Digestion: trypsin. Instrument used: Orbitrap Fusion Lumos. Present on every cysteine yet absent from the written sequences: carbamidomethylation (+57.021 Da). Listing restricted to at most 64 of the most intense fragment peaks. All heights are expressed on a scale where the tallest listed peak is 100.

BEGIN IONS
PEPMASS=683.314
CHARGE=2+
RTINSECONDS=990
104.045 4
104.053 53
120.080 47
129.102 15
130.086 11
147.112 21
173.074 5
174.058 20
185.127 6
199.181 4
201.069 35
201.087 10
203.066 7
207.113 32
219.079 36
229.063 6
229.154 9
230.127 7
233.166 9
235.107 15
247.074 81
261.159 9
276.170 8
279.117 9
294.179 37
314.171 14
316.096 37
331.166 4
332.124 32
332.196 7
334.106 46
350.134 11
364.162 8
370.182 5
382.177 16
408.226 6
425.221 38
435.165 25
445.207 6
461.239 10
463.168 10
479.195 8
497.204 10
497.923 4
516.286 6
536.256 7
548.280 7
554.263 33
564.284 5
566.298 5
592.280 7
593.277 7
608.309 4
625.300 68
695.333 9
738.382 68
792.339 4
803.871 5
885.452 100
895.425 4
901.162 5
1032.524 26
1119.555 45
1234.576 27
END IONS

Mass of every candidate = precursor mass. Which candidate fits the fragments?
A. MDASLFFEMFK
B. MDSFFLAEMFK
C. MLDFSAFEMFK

The answer is MDSFFLAEMFK, option B.

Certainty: 99%
Peak annotations: 147.112 y1 | 294.179 y2 | 425.221 y3 | 554.263 y4 | 625.300 y5 | 738.382 y6 | 885.452 y7 | 1032.524 y8 | 1119.555 y9 | 1234.576 y10 | 247.074 b2 | 334.106 b3 | 129.102 y1-H2O | 130.086 y1-NH3 | 276.170 y2-H2O | 536.256 y4-H2O | 229.063 b2-H2O | 316.096 b3-H2O | 463.168 b4-H2O | 219.079 a2 | 185.127 int(LA) | 201.087 int(AE) | 203.066 int(DS) | 207.113 int(SF-CO) | 233.166 int(FL-CO) | 235.107 int(SF) | 261.159 int(FL) | 279.117 int(MF) | 314.171 int(LAE) | 332.124 int(AEM) | 332.196 int(FLA) | 350.134 int(DSF) | 364.162 int(SFF-H2O) | 382.177 int(SFF) | 408.226 int(FFL) | 445.207 int(LAEM) | 461.239 int(FLAE) | 479.195 int(AEMF) | 497.204 int(DSFF) | 104.053 imm M | 120.080 imm F